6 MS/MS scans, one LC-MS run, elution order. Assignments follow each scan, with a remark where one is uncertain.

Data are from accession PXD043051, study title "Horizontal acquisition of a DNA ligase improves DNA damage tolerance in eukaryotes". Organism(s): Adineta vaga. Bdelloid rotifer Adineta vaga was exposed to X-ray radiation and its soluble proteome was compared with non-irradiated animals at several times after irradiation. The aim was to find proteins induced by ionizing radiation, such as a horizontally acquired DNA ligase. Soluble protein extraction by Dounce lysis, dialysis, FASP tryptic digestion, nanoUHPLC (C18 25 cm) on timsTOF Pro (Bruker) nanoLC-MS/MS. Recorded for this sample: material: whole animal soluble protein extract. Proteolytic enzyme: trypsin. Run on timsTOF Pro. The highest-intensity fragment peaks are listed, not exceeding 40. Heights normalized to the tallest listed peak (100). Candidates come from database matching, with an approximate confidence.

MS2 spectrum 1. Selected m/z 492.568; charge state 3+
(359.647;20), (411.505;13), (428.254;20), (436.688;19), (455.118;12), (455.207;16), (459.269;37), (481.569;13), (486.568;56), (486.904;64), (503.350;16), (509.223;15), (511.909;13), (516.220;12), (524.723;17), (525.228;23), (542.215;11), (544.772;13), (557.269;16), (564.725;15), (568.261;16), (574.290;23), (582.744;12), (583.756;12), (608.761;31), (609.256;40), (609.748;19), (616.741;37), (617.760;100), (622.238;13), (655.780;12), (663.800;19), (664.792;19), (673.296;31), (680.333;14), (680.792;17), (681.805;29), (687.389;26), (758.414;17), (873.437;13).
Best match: LKADHDALDVANR + a calcium ion in place of two protons (+37.947 Da) (site open) [90%]
Fragment matches: 359.647 b6++ | 428.254 b4 | 459.269 y4 | 486.568 parent-H2O+++ | 486.904 parent-H2O+++ 13C | 509.223 b9++ | 516.220 y9-NH3++ | 524.723 y9++ | 525.228 y9++ 13C | 557.269 y5-NH3 | 574.290 y5 | 608.761 y11-H2O++ | 609.256 y11-NH3++ | 617.760 y11++ | 673.296 y12-NH3++ | 681.805 y12++ | 687.389 y6 | 758.414 y7

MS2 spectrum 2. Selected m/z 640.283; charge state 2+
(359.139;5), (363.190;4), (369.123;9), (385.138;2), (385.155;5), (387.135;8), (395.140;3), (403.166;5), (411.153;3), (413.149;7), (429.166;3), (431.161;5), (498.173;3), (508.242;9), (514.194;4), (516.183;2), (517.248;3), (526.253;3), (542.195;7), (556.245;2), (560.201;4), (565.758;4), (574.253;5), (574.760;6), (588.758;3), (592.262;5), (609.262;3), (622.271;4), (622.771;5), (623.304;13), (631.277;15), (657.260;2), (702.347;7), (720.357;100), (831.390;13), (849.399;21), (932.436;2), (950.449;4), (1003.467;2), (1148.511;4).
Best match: MDT(-18.01)TEPPYSEK [65%]; MDTT(-18.01)EPPYSEK [15%]; MD(-18.01)TTEPPYSEK [10%]
Same sequence; the site is what is uncertain.
Fragment matches (top candidate): 363.190 y3 | 403.166 a4 | 413.149 b4-H2O | 429.166 internal-DT(-18.01)TE | 431.161 b4 | 508.242 y4-H2O | 517.248 y9++ | 526.253 y4 | 542.195 b5-H2O | 560.201 b5 | 565.758 y10-H2O++ | 574.253 internal-PPYSE | 574.760 y10++ | 623.304 y5 | 631.277 parent-H2O++ | 657.260 b6 | 702.347 y6-H2O | 720.357 y6 | 831.390 y7-H2O | 849.399 y7 | 932.436 y8-H2O | 950.449 y8 | 1148.511 y10

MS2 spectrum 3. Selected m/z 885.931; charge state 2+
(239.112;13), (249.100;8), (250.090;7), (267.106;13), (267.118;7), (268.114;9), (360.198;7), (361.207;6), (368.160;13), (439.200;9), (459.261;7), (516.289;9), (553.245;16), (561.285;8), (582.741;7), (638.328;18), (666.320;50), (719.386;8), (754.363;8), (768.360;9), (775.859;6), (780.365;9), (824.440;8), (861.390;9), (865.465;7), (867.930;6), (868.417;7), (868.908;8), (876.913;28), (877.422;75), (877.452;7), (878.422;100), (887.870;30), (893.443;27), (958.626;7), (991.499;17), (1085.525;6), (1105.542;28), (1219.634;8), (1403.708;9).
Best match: HETANINQFN(+0.98)AGIANR [55%]; HETANINQ(+0.98)FNAGIANR [25%]; something unlisted [20%]
Same sequence; the site is what is uncertain.
Fragment matches (top candidate): 239.112 a2 | 249.100 b2-H2O | 267.106 b2 | 360.198 y3 | 368.160 b3 | 439.200 b4 | 553.245 b5 | 638.328 a6 | 666.320 b6 | 780.365 b7 | 876.913 parent-H2O++ | 877.422 parent-NH3++ | 991.499 y9 | 1105.542 y10 | 1403.708 y13

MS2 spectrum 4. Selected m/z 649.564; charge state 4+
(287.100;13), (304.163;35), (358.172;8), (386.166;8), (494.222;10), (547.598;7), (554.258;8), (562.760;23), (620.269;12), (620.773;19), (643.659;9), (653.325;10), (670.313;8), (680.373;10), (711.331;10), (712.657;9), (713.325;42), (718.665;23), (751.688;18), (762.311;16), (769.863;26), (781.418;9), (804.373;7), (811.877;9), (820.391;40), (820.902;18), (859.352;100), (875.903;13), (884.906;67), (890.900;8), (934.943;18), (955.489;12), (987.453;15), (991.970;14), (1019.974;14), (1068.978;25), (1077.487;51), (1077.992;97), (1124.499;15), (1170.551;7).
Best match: AIASVN(+0.98)GNVETLSVDHKPNNDDER [95%]
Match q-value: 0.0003
Fragment matches: 287.100 internal-N(+0.98)GN | 304.163 y2 | 386.166 internal-VN(+0.98)GN | 494.222 y8++ | 562.760 y9++ | 620.269 y10++ | 711.331 b8-NH3 | 713.325 y12++ | 718.665 y19+++ | 751.688 y20+++ | 762.311 y6 | 769.863 y13++ | 804.373 y22+++ | 811.877 y14-NH3++ | 820.391 y14++ | 859.352 y7 | 875.903 y15-H2O++ | 884.906 y15++ | 987.453 y8 | 1019.974 y18++ | 1068.978 y19-NH3++ | 1077.487 y19++ | 1077.992 y19++ 13C | 1124.499 y9 | 1170.551 y21++

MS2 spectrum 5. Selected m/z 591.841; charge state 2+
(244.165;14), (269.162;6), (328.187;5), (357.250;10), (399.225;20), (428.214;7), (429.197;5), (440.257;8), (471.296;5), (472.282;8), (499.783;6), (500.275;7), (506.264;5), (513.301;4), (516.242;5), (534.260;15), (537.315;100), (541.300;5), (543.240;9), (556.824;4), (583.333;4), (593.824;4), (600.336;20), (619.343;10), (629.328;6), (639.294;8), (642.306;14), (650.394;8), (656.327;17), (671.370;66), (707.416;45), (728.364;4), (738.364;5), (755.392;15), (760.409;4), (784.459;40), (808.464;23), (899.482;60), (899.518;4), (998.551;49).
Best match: none found

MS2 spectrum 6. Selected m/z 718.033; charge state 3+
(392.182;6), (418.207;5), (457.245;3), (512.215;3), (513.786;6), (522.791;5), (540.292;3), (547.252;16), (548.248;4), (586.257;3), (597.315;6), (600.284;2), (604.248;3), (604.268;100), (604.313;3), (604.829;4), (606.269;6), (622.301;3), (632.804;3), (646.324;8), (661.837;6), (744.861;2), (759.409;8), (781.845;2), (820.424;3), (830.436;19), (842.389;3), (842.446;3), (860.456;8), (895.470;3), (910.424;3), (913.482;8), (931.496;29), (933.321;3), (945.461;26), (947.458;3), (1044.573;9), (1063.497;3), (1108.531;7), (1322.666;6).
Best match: EMTK(+57.02)VITAIYDLLGEENR [65%]; something unlisted [35%]
Fragment matches: 392.182 internal-IYD | 418.207 y3 | 457.245 b8-H2O++ | 513.786 b9-H2O++ | 522.791 b9++ | 547.252 b4 | 586.257 y5-H2O | 604.268 y5 | 604.313 b10++ | 646.324 b5 | 661.837 b11++ | 759.409 b6 | 830.436 y7 | 842.446 b7-H2O | 860.456 b7 | 913.482 b8-H2O | 931.496 b8 | 945.461 y8 | 1044.573 b9 | 1108.531 y9 | 1322.666 b11